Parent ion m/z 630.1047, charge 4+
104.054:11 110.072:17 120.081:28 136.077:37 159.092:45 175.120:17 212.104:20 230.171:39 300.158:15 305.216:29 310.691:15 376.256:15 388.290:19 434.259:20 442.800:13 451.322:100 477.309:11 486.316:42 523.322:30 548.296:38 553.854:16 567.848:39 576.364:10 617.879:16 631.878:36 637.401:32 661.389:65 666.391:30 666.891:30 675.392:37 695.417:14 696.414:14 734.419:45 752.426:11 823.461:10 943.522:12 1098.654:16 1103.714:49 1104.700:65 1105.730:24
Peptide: [TMTpro]-K[TMTpro]FSYQSVTTDDWK[TMTpro]
Confidence: 99%
Formula: C97[13C]21H180N20[15N]6O33
Calculated mass: 2516.3733 Da
Precursor mass error: +6.5 ppm
Intensity explained: 51%
Bonds covered: 8 of 12
Protein match: Leukotriene A-4 hydrolase (Lta4h, P24527)
Taxon: Mus musculus
Neutral mass: 2516.390 Da
Order not fixed by the main ion series: K1-F2, V7-D10
Identified fragments: y1+ +K[TMTpro] at 451.322, y2+ +W at 637.401, y3+ +D at 752.426, b2++ +[TMTpro]-K[TMTpro]F at 442.800, b3++ +S at 486.316, b4++ +Y at 567.848, b5++ +Q at 631.878, b6++ +S at 675.392, y2-NH3++ at 310.691, y3-H2O+ at 734.419, b3-H2O++ at 477.309, b6-H2O++ at 666.391, F immonium at 120.081, Y immonium at 136.077, W immonium at 159.092, intact tag at 305.216, b6-H2O++ iso1 at 666.891

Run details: Species sampled: Mus musculus. Sample conditions: material: medial prefrontal cortex. Proteolysis: trypsin. Instrument used: Orbitrap Fusion Lumos.